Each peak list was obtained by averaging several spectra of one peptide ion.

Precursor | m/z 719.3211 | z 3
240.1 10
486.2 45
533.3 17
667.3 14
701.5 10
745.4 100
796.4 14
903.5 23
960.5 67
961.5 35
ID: N(deam)GNHNEQNSSLGSAPSGEDLK
Conf.: 40%
Alternative assignments: NGNHN(deam)EQNSSLGSAPSGEDLK (10%); NGN(deam)HNEQNSSLGSAPSGEDLK (10%)
Too few site-determining ions to place the modification firmly.
Marked peaks (first sequence): 486.2 -> y4-H2O, 533.3 -> b10-H2O²⁺, 667.3 -> b6, 745.4 -> y7, 903.5 -> y9, 960.5 -> y10, 961.5 -> y10+i

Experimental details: Species of origin: Zea mays. Fragmentation was carried out by HCD. Expect fragment mass errors of up to 0.5 m/z.